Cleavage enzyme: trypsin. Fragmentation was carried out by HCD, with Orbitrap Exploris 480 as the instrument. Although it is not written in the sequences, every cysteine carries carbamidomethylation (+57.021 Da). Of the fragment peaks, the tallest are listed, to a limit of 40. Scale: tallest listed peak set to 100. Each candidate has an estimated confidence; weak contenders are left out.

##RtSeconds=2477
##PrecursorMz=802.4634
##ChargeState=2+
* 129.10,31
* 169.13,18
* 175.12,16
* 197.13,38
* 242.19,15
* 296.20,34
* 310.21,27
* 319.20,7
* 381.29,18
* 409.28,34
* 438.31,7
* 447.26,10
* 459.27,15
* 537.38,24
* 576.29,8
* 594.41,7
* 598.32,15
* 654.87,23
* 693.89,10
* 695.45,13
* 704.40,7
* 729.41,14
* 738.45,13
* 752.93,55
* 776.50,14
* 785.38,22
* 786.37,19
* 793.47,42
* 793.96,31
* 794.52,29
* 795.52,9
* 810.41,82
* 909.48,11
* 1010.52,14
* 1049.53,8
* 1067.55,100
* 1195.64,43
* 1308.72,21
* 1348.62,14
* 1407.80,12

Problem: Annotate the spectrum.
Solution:
m/z 129.10: y1-H2O
m/z 169.13: a2
m/z 197.13: b2
m/z 242.19: internal LK
m/z 296.20: b3
m/z 310.21: internal PVL
m/z 319.20: y3
m/z 381.29: a4
m/z 409.28: b4
m/z 438.31: internal PVLK
m/z 447.26: y4
m/z 537.38: b5
m/z 576.29: y5
m/z 598.32: y11++
m/z 654.87: y12++
m/z 693.89: b13++
m/z 695.45: b7
m/z 704.40: y13++
m/z 729.41: b14++
m/z 752.93: y14++
m/z 776.50: b8-H2O
m/z 810.41: y7
m/z 909.48: y8
m/z 1010.52: y9
m/z 1049.53: y10-H2O
m/z 1067.55: y10
m/z 1195.64: y11
m/z 1308.72: y12
m/z 1407.80: y13

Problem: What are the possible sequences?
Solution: VPVLKGTVPHEQTAK - 99%

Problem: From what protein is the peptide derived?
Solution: Small ribosomal subunit protein uS5 (rpsE, A0A3E4IQI7, Bacteroides intestinalis), residues 79 to 93.

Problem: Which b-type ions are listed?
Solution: b2, b3, b4, b5, b7, b13 and b14.